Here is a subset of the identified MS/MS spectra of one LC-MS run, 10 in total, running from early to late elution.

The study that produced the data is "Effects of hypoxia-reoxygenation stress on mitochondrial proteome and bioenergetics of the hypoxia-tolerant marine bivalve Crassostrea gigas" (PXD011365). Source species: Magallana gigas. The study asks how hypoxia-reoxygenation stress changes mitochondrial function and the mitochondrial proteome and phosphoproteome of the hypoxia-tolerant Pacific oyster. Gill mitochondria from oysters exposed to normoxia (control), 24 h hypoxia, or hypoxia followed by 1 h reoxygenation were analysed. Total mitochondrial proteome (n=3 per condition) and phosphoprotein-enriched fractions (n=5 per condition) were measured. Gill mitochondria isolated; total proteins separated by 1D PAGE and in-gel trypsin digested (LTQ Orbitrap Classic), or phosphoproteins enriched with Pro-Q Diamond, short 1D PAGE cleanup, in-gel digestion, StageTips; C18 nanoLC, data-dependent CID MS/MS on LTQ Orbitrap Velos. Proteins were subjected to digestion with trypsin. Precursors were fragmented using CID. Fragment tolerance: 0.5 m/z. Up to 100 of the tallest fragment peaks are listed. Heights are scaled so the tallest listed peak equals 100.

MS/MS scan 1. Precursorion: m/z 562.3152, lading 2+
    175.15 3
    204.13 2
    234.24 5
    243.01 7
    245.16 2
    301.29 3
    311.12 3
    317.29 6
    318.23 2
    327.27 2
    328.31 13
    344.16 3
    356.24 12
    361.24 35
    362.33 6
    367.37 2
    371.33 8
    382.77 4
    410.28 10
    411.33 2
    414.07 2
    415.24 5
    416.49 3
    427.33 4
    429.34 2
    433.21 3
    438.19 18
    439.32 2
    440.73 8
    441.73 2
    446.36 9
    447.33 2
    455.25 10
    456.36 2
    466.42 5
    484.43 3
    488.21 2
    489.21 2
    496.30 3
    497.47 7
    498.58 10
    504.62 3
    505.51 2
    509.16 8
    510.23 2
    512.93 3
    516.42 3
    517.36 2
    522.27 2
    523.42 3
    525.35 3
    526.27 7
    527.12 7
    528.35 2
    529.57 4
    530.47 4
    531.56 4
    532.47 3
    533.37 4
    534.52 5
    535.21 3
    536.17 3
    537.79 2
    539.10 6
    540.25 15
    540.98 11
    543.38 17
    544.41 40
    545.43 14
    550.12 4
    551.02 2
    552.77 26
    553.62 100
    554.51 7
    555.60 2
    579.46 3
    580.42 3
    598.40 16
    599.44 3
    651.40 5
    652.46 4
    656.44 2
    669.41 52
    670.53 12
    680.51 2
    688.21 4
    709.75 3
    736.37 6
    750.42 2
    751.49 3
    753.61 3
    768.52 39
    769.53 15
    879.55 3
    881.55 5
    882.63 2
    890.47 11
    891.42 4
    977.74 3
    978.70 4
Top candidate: AGNLVANIHSK
How sure: near certain, 99%
Elemental formula: C48H82N16O15
Fragment matches: 234.24 -> y2+, 328.31 -> a4+, 356.24 -> b4+, 371.33 -> y3+, 438.19 -> b5-NH3+, 439.32 -> b5-NH3+ M+1, 455.25 -> b5+, 456.36 -> b5+ M+1, 498.58 -> y9++, 526.27 -> b6+, 553.62 -> parent-H2O++, 598.40 -> y5+, 599.44 -> y5+ M+1, 651.40 -> y6-H2O+, 669.41 -> y6+, 670.53 -> y6+ M+1, 750.42 -> y7-H2O+, 751.49 -> y7-NH3+, 768.52 -> y7+, 769.53 -> y7+ M+1, 881.55 -> y8+, 882.63 -> y8+ M+1, 890.47 -> b9+, 891.42 -> b9+ M+1

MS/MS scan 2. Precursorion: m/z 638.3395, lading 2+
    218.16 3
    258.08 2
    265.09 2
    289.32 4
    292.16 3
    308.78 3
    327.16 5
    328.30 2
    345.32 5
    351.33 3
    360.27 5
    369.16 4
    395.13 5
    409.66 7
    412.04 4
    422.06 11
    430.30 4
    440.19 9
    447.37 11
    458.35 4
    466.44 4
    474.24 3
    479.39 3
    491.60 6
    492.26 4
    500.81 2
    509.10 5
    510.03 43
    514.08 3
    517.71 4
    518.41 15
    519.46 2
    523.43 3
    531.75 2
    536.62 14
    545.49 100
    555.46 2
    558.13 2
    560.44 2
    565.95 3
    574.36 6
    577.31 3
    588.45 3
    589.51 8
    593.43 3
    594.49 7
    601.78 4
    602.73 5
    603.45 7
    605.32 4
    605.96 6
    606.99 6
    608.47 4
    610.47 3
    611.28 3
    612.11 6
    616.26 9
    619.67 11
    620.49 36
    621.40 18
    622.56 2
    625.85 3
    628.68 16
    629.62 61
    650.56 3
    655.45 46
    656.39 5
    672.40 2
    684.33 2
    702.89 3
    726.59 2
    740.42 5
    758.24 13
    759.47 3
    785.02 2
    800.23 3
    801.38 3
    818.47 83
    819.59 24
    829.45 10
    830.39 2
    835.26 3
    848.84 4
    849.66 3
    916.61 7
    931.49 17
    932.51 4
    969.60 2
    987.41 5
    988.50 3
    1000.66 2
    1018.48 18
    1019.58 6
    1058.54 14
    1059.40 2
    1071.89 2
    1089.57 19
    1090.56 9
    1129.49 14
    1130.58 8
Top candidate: SVASLYHASAAAK
How sure: near certain, 99%
Elemental formula: C56H90N16O18
Fragment matches: 218.16 -> y2+, 258.08 -> b3+, 289.32 -> y3+, 327.16 -> b4-H2O+, 345.32 -> b4+, 360.27 -> y4+, 440.19 -> b5-H2O+, 447.37 -> y5+, 458.35 -> b5+, 510.03 -> y10++, 518.41 -> y6+, 519.46 -> y6+ M+1, 545.49 -> y11++, 629.62 -> parent-H2O++, 655.45 -> y7+, 656.39 -> y7+ M+1, 740.42 -> b7-H2O+, 758.24 -> b7+, 818.47 -> y8+, 819.59 -> y8+ M+1, 829.45 -> b8+, 830.39 -> b8+ M+1, 916.61 -> b9+, 931.49 -> y9+, 932.51 -> y9+ M+1, 969.60 -> b10-H2O+, 987.41 -> b10+, 988.50 -> b10+ M+1, 1018.48 -> y10+, 1019.58 -> y10+ M+1, 1058.54 -> b11+, 1059.40 -> b11+ M+1, 1089.57 -> y11+, 1090.56 -> y11+ M+1, 1129.49 -> b12+, 1130.58 -> b12+ M+1

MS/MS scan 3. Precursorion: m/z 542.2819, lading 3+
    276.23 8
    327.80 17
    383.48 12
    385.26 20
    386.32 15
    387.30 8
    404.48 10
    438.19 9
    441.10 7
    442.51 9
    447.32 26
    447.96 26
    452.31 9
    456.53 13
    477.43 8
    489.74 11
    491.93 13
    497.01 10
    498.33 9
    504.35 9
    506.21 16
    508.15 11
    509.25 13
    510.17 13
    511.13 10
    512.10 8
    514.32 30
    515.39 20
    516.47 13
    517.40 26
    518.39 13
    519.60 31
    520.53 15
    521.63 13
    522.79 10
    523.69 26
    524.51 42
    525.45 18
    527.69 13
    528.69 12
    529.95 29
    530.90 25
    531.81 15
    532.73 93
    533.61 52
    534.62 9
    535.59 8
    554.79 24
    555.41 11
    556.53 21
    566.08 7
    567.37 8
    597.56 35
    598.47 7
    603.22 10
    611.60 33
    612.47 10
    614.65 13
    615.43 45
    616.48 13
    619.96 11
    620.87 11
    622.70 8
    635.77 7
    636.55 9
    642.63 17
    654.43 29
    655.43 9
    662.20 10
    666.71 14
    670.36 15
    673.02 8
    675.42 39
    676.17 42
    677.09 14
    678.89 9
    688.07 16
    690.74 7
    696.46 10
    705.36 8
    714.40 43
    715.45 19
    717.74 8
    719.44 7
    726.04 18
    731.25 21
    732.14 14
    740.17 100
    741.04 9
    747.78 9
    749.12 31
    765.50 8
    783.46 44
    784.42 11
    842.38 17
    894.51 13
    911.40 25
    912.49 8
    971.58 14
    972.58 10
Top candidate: RLDETVQEHLQEK
How sure: near certain, 99%
Elemental formula: C68H113N21O25
Fragment matches: 276.23 -> y2+, 385.26 -> b3+, 456.53 -> y7++, 514.32 -> b4+, 517.40 -> y4+, 554.79 -> b9++, 556.53 -> y9++, 611.60 -> b10++, 615.43 -> b5+, 616.48 -> b5+ M+1, 654.43 -> y5+, 655.43 -> y5+ M+1, 675.42 -> b11++, 714.40 -> b6+, 715.45 -> b6+ M+1, 740.17 -> b12++, 765.50 -> y6-H2O+, 783.46 -> y6+, 784.42 -> y6+ M+1, 971.58 -> b8+, 972.58 -> b8+ M+1

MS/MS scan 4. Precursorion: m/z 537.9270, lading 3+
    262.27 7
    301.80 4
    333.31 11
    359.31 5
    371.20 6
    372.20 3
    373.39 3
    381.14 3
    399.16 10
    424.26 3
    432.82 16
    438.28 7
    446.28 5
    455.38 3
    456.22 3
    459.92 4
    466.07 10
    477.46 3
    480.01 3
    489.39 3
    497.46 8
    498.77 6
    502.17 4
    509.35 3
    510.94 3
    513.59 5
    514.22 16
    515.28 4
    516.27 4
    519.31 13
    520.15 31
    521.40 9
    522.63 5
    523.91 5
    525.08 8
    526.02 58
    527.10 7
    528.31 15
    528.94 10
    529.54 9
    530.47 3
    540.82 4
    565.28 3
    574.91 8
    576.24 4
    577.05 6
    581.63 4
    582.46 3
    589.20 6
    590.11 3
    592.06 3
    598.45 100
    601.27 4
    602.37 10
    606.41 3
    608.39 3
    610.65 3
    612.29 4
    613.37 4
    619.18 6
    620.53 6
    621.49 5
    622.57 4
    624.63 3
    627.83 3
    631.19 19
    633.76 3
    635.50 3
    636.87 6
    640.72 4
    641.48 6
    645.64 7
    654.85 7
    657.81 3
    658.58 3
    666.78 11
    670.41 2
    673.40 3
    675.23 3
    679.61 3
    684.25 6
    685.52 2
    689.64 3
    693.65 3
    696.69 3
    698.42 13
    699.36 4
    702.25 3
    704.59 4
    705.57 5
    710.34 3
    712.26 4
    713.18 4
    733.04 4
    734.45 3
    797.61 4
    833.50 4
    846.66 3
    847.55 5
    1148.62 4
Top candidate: ESSLDSEFDRLASR
How sure: near certain, 99%
Elemental formula: C66H106N20O27
Fragment matches: 262.27 -> y2+, 333.31 -> y3+, 432.82 -> y7++, 446.28 -> y4+, 466.07 -> y12+++, 497.46 -> y8++, 514.22 -> b5-H2O+, 515.28 -> b5-H2O+ M+1, 574.91 -> b10-H2O++, 598.45 -> y10++, 602.37 -> y5+, 666.78 -> b12-H2O++, 698.42 -> y12++

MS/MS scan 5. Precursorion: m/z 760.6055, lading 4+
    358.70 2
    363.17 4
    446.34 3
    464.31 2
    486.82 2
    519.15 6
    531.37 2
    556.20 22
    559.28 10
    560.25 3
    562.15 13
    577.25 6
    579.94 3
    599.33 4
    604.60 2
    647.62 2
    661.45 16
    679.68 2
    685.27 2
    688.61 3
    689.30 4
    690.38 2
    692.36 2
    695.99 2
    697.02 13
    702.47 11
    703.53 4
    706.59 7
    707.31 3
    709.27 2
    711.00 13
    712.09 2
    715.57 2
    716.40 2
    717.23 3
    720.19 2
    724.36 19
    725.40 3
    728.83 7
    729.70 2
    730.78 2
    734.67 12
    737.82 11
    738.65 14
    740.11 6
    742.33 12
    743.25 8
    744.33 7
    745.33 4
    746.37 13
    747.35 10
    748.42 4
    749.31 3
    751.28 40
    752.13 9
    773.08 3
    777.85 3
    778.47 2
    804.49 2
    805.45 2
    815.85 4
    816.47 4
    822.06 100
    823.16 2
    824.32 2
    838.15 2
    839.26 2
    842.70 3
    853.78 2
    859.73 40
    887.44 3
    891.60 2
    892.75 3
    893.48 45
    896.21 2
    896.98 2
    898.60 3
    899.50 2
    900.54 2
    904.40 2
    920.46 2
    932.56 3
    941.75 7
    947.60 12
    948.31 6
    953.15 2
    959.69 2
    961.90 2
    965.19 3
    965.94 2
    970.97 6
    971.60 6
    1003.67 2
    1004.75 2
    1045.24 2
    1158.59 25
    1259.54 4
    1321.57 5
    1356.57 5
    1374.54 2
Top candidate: GAAYTIFDLM(ox)EQEPHIDSSSDAGEKPSK
How sure: near certain, 99%
Elemental formula: C130H199N33O49S
Fragment matches: 363.17 -> b4+, 464.31 -> b5+, 559.28 -> b6-H2O+, 560.25 -> b6-H2O+ M+1, 562.15 -> y16+++, 577.25 -> b6+, 697.02 -> y19+++, 724.36 -> b7+, 725.40 -> b7+ M+1, 734.67 -> y20+++, 777.85 -> y15++, 822.06 -> y22+++, 839.26 -> b8+, 859.73 -> y23+++, 893.48 -> y24+++, 947.60 -> y25+++, 970.97 -> y18++, 1158.59 -> y21++, 1356.57 -> b12+

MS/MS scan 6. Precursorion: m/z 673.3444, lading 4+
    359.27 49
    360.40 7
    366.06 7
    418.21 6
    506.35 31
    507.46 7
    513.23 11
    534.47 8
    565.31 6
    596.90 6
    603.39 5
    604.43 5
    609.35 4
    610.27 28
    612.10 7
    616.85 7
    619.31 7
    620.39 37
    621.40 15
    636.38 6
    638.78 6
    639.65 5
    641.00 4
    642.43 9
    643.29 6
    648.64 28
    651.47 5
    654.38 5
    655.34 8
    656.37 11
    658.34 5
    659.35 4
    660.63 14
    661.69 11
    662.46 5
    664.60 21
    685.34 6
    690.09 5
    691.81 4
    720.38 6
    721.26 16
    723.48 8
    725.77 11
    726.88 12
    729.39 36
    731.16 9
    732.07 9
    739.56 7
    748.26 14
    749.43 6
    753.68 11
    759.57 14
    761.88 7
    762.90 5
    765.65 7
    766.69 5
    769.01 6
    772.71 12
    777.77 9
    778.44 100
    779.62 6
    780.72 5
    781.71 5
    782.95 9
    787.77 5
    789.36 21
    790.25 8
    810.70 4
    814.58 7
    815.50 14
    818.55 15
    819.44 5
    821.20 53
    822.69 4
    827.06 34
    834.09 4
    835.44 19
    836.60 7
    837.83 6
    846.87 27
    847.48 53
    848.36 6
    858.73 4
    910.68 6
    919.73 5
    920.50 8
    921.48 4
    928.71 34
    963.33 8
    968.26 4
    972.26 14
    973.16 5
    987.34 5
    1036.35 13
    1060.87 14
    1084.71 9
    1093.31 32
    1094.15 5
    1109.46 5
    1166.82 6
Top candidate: VLNADPEEQIKVLQDYSQNFPSR
How sure: near certain, 99%
Elemental formula: C118H184N32O40
Organism: Magallana gigas
Fragment matches: 359.27 -> y3+, 360.40 -> y3+ M+1, 506.35 -> y4+, 507.46 -> y4+ M+1, 513.23 -> b5+, 610.27 -> b6+, 620.39 -> y5+, 621.40 -> y5+ M+1, 725.77 -> b13++, 827.06 -> y21+++, 835.44 -> y7+, 836.60 -> y7+ M+1, 846.87 -> b15++, 928.71 -> b16++, 972.26 -> b17++, 1036.35 -> b18++, 1093.31 -> b19++

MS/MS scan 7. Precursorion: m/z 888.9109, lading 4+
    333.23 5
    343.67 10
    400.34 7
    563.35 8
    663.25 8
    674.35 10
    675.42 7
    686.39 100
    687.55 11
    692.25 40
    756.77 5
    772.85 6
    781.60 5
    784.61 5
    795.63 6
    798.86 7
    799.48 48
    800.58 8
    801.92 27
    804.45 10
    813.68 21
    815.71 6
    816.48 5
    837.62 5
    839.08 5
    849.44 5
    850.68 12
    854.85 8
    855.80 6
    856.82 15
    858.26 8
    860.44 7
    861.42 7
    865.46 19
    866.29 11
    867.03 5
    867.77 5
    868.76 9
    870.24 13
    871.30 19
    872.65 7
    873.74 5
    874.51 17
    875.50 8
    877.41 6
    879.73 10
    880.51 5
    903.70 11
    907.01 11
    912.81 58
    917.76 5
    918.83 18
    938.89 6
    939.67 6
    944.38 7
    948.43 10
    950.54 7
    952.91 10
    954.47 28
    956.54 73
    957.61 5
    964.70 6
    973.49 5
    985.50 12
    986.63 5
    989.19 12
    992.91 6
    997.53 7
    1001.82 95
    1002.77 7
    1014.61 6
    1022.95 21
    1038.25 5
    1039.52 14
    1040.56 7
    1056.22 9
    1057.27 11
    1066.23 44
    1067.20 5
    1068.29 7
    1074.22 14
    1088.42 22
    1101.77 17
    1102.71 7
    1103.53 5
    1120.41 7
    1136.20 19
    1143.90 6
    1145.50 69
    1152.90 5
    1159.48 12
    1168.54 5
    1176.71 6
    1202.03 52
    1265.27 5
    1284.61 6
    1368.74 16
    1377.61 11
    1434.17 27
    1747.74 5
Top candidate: TSNFLEPAEGLGEDSTVNM(ox)DNNSESVIPQGAWK
How sure: very likely, 90%
Elemental formula: C150H230N40O58S
Fragment matches: 333.23 -> y2+, 343.67 -> y6++, 400.34 -> y7++, 563.35 -> b5+, 674.35 -> b6-H2O+, 686.39 -> y6+, 687.55 -> y6+ M+1, 692.25 -> b6+, 772.85 -> y14++, 799.48 -> y7+, 800.58 -> y7+ M+1, 860.44 -> b8+, 865.46 -> b17-H2O++, 874.51 -> b17++, 903.70 -> y16++, 952.91 -> y17++, 985.50 -> y9+, 986.63 -> y9+ M+1, 1159.48 -> b11+, 1176.71 -> b22++, 1202.03 -> y11+, 1284.61 -> b24++, 1368.74 -> b26-H2O++, 1377.61 -> b26++, 1434.17 -> b27++, 1747.74 -> b17+

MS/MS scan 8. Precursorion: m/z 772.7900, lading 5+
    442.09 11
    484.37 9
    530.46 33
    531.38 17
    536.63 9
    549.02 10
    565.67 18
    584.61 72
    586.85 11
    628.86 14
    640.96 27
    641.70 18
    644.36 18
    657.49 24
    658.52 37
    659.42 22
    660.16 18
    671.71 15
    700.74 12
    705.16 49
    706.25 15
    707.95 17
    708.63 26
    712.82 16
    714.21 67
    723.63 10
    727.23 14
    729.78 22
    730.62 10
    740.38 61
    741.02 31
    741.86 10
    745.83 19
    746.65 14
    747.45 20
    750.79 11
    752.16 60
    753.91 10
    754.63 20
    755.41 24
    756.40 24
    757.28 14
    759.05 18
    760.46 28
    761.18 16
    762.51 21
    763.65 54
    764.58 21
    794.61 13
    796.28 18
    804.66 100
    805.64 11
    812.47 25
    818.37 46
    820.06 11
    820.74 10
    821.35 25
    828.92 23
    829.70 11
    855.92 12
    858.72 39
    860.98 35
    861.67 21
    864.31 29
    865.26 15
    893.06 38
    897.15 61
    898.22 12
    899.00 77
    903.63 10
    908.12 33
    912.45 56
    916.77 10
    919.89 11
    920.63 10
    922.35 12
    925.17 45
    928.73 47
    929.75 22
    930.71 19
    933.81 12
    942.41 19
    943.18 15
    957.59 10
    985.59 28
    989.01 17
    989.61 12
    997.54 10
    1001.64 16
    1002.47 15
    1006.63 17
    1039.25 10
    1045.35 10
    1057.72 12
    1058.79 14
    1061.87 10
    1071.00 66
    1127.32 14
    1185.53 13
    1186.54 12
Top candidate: TLNRLEDDNTDLQKQVQQLQAQLAEAEQQHAQR
How sure: near certain, 99%
Elemental formula: C159H263N53O59
Fragment matches: 714.21 -> b18+++, 740.38 -> y13++, 804.66 -> y14++, 818.37 -> b21+++, 858.72 -> y22+++, 860.98 -> b22+++ or y15++, 893.06 -> b15++, 897.15 -> y23+++, 925.17 -> y16++, 957.59 -> b8+, 989.01 -> y17++ or b26+++, 1006.63 -> b17++, 1071.00 -> b18++, 1127.32 -> b19++

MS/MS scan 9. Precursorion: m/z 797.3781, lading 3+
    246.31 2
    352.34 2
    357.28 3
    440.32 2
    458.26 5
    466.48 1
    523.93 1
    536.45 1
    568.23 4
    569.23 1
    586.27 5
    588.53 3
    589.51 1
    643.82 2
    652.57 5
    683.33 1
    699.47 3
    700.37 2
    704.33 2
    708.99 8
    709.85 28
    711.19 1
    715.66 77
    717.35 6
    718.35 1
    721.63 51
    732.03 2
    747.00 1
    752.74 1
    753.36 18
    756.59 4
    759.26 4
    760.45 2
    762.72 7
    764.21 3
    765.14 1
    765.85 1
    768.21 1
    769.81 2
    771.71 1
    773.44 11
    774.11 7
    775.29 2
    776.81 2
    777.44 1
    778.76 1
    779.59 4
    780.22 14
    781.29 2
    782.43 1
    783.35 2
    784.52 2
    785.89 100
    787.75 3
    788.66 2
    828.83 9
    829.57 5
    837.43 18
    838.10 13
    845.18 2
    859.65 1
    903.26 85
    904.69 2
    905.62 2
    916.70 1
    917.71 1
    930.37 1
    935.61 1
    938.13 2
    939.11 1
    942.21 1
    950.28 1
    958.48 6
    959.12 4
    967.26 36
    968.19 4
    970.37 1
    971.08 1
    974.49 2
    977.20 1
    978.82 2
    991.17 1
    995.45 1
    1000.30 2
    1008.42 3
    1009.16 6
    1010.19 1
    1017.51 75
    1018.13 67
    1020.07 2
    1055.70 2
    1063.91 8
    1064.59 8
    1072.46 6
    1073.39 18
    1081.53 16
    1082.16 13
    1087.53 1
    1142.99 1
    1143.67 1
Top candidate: DLQTQMQELQEDLDAEKEAR
How sure: near certain, 99%
Elemental formula: C97H160N28O40S
Organism: Magallana gigas
Fragment matches: 458.26 -> b4+, 568.23 -> b5-H2O+, 569.23 -> b5-H2O+ M+1, 586.27 -> b5+, 588.53 -> y10++, 652.57 -> y11++, 708.99 -> y12++, 717.35 -> b6+, 718.35 -> b6+ M+1, 721.63 -> y18+++ or b12-H2O++, 753.36 -> y19-H2O+++ or y19-NH3+++, 773.44 -> y13++, 828.83 -> y14-H2O++ or y14-NH3++, 837.43 -> y14++, 903.26 -> y15++, 967.26 -> y16++, 1017.51 -> y17++, 1063.91 -> b18-H2O++, 1073.39 -> b18++, 1081.53 -> y18++

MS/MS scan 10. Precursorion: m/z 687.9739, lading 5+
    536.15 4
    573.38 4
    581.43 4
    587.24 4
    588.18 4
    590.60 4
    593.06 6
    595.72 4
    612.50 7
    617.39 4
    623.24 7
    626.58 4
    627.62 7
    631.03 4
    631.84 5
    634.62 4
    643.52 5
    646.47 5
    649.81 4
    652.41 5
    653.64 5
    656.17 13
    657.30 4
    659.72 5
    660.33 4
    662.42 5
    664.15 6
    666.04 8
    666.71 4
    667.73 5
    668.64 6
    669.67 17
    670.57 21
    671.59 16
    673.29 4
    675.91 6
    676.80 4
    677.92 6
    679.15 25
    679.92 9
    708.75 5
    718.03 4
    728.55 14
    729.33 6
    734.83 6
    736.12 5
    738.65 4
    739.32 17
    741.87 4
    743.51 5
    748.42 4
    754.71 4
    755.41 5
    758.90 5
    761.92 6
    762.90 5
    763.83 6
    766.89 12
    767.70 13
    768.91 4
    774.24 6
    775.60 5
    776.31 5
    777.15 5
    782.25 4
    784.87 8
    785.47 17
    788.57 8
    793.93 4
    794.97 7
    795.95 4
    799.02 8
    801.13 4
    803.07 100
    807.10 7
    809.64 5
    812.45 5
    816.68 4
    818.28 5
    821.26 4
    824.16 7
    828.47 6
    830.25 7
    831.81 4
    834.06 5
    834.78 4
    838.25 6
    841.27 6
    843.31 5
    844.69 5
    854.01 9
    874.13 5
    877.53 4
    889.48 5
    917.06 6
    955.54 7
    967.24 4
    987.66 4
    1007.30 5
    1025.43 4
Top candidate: DLAAIQAKLESLQGEAEKLQDTKPEEAQIIR
How sure: very likely, 90%
Elemental formula: C148H251N41O52
Fragment matches: 670.57 -> b19+++, 728.55 -> y19+++, 785.47 -> b22+++, 955.54 -> y8+